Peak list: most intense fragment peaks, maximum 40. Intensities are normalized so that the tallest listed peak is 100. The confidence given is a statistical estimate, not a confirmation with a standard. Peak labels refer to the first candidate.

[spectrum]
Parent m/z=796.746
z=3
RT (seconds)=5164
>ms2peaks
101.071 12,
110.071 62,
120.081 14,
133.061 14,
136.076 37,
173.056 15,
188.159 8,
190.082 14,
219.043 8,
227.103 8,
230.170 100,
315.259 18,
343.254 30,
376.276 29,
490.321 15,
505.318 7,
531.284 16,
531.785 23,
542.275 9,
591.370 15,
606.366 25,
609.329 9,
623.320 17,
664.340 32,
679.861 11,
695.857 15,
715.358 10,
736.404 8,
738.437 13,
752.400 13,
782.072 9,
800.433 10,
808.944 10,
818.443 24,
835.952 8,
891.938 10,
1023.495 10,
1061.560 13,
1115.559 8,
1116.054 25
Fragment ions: none
Candidates, best first: not identified
Measured neutral mass: 2387.216 Da

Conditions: Biological source: Bos taurus. Conditions of this sample: material: serum; time: 12-24 h after calving; mixed groups: retained placenta and physiologic puerperium samples plus pooled internal standard. The digesting enzyme was trypsin. Instrument of acquisition: Q Exactive.